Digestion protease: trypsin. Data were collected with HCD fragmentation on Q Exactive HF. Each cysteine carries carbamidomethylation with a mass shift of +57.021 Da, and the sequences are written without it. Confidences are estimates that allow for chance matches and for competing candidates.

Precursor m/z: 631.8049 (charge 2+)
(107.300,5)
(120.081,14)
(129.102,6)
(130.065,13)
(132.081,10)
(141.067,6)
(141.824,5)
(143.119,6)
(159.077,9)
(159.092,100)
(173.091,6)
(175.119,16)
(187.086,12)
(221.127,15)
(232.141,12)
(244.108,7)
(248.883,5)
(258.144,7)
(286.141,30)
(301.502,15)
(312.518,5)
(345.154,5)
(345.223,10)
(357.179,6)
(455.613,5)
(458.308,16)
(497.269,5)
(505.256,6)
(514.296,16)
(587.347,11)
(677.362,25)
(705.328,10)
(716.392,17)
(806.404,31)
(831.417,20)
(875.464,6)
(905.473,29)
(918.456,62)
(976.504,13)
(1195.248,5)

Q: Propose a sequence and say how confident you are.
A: {"TGWSDEEILGR": 0.99}

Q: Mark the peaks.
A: y1 (175.119); y2 (232.141); y3 (345.223); y4 (458.308); y5 (587.347); y6 (716.392); y7 (831.417); y8 (918.456); b2 (159.077); b3 (345.154); b2-H2O (141.067); GW internal (244.108); immonium W (159.092)
Likely also present: GDLAVEYPLER [z=2] - b3 (286.141); b4 (357.179); y4 (514.296); y5 (677.362); y6 (806.404); y7 (905.473); y8 (976.504)